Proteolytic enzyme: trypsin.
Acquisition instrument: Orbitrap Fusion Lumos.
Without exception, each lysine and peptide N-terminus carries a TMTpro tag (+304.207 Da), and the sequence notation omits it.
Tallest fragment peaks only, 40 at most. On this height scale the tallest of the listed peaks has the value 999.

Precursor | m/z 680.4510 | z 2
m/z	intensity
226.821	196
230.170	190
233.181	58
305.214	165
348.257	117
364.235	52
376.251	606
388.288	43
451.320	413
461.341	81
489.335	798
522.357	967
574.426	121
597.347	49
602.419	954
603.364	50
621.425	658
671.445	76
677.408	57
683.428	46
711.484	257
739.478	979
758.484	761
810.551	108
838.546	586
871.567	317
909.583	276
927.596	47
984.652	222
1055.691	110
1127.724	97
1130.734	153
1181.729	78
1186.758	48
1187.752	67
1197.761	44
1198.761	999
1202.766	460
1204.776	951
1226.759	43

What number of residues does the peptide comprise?
A total of 7 residues.

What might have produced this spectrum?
{"ALLHVAK": "secure"}

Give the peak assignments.
  451.320 y1
  522.357 y2
  621.425 y3
  758.484 y4
  871.567 y5
  984.652 y6
  376.251 b1
  489.335 b2
  602.419 b3
  739.478 b4
  838.546 b5
  909.583 b6
  348.257 a1
  461.341 a2
  574.426 a3
  711.484 a4
  810.551 a5
  671.445 p-18^2
  364.235 internal LLH
  305.214 cleaved tag